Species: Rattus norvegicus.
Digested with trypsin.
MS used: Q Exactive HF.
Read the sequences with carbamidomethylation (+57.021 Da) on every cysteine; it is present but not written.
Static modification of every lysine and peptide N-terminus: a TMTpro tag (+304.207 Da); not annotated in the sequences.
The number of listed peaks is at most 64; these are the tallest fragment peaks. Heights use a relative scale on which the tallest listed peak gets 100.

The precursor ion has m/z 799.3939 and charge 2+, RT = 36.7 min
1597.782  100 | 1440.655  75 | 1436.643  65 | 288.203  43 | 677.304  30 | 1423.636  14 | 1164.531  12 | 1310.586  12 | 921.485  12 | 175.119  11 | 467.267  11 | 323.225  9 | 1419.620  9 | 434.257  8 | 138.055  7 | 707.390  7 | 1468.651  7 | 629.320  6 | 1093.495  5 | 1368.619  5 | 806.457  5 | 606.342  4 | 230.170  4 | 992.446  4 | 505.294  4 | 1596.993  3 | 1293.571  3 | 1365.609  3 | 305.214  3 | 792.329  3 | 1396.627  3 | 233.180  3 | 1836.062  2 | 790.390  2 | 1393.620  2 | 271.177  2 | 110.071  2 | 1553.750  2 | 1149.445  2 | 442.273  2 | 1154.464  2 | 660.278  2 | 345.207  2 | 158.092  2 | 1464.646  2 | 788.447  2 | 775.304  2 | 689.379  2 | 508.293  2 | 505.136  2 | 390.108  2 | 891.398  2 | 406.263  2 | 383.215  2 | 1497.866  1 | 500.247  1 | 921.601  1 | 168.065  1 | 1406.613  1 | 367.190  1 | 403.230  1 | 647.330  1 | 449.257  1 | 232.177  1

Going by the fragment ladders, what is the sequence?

Taking the precursor at m/z 799.3939 with its charge of 2+, we get a neutral mass of 1596.773 Da.

y series, read from the C-terminus, beginning at water plus a proton (19.018):
y1 175.119: +156.101 = R
y2 288.203: +113.084 = L/I
y3 403.230: +115.027 = D
y5 677.304: +274.074 = a gap (could be C(+57.02) + N, in either order)
y6 792.329: +115.025 = D
y7 891.398: +99.069 = V
y8 992.446: +101.048 = T
y9 1093.495: +101.049 = T
y10 1164.531: +71.036 = A
The last y ion falls 433.25 short of MH+, which corresponds to E with the terminal +304.21

Series: b; read from: N-terminus; start: a proton (1.007):
b1 434.257: +433.250 = E with the terminal +304.21
b2 505.294: +71.037 = A
b3 606.342: +101.048 = T
b4 707.390: +101.048 = T
b5 806.457: +99.067 = V
b6 921.485: +115.028 = D
b ion 1310.586: +389.101 = a gap (residues unknown)
From the last b ion up to MH+ less water: 269.18 = a gap (could be L/I + R, in either order)

The steps fix EATTVD(274.074 Da)DLR, where a mass stands for residues that they leave open. Any L could be I.

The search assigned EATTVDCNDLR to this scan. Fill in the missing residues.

274.074 Da is C(cam)N, whose residues add up to 274.074.
Peptide mass: 1596.774 Da (calculated).

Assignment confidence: secure
Annotated peaks: 158.092 = y1-NH3, 175.119 = y1, 271.177 = y2-NH3, 288.203 = y2, 305.214 = cleaved tag, 390.108 = internal-DCN, 403.230 = y3, 406.263 = a1, 434.257 = b1, 500.247 = y4-NH3, 505.136 = internal-DCND, 505.294 = b2, 606.342 = b3, 660.278 = y5-NH3, 677.304 = y5, 689.379 = b4-H2O, 707.390 = b4, 775.304 = y6-NH3, 788.447 = b5-H2O, 790.390 = prec-H2O²⁺, 792.329 = y6, 806.457 = b5, 891.398 = y7, 921.485 = b6, 992.446 = y8, 1093.495 = y9, 1164.531 = y10, 1310.586 = b9, 1597.782 = prec